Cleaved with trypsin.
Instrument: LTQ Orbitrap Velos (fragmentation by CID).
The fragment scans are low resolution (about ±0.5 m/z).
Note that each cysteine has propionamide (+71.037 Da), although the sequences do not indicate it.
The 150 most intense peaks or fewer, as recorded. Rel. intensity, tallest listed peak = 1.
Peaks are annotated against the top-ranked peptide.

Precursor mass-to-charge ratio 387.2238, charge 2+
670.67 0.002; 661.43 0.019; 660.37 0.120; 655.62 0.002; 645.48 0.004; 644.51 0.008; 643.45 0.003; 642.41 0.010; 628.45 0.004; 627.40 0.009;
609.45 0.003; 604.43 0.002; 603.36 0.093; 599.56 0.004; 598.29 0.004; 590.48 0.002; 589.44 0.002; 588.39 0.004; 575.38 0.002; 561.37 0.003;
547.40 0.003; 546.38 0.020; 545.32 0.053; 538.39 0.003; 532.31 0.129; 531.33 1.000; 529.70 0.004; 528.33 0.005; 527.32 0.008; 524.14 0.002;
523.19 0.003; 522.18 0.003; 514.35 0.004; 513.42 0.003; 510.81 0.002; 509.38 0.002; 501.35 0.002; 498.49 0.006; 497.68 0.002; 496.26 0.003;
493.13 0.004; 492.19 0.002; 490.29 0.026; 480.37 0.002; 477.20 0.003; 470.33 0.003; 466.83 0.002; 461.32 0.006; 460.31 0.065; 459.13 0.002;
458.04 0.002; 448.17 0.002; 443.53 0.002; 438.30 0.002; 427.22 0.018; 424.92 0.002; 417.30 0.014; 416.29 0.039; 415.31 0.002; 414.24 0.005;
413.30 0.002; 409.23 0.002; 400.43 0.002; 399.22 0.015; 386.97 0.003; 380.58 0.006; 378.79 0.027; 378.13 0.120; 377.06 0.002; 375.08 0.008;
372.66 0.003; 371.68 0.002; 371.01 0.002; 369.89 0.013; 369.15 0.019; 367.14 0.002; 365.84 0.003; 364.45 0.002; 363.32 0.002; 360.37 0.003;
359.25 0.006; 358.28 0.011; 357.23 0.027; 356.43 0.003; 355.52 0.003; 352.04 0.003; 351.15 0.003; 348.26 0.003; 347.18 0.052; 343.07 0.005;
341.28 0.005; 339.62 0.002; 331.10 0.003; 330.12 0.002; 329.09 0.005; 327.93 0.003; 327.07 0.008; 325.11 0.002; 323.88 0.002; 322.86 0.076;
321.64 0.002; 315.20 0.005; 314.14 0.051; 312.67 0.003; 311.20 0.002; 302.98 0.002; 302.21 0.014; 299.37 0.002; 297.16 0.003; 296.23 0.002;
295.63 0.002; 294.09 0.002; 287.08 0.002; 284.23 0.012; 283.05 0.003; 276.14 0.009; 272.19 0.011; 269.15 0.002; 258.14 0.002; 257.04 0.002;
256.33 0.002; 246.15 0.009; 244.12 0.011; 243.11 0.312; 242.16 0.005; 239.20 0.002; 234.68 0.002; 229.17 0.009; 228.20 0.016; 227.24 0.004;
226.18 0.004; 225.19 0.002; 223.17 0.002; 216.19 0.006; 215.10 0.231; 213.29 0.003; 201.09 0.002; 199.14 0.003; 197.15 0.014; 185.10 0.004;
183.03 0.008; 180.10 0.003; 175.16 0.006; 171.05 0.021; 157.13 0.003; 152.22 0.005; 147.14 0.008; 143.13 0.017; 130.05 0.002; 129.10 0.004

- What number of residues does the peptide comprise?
  Its length is 7 residues.

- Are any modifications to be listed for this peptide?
  No reportable modification.

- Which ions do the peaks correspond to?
  347.18 y3 +AEK, 460.31 y4 +I, 531.33 y5 +A, 660.37 y6 +E, 243.11 b2 +LE, 314.14 b3 +A, 215.10 a2, 378.13 precursor-H2O++, 461.32 y4 13C, 532.31 y5 13C, 661.43 y6 13C

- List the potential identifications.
  LEAIAEK
ID confidence: 0.99